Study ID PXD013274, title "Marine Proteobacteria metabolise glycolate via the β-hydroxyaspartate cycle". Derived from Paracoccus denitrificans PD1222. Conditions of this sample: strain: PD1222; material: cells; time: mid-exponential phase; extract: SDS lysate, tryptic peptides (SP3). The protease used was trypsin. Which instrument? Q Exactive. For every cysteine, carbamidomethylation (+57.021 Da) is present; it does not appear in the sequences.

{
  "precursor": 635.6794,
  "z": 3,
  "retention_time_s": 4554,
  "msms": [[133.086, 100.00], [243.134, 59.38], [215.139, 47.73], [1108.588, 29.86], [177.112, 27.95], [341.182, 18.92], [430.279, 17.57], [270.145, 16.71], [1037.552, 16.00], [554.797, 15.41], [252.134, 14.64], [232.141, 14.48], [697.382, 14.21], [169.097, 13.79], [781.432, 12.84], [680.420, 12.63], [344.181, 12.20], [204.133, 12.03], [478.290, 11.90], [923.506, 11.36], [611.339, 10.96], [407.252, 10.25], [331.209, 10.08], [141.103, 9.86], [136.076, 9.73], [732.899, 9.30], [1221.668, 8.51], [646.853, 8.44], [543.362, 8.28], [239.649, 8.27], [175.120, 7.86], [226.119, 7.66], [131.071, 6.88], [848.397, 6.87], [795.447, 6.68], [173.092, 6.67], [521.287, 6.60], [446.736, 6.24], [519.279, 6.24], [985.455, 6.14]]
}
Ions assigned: 175.120 [y1], 232.141 [y2], 331.209 [y3], 430.279 [y4], 543.362 [y5], 680.420 [y6], 795.447 [y7], 923.506 [y9], 1037.552 [y10], 519.279 [y10++], 1108.588 [y11], 554.797 [y11++], 1221.668 [y12], 611.339 [y12++], 646.853 [y13++], 697.382 [y14++], 732.899 [y15++], 781.432 [y16++], 521.287 [y16+++], 243.134 [b2], 344.181 [b3], 215.139 [a2], 141.103 [internal PA-CO], 169.097 [internal PA], 173.092 [internal AT], 252.134 [internal TPA-H2O], 270.145 [internal TPA], 341.182 [internal PATA]
Putative peptide: IETPATAIANGADHIVVGR, probability 90%
Mods: none
Chemical formula: C82H137N25O27
Precursor mass error: +2.5 ppm
Bonds covered: 16 of 18
Precursor neutral mass: 1904.016 Da
Order not fixed by the main ion series: I1-E2, G11-A12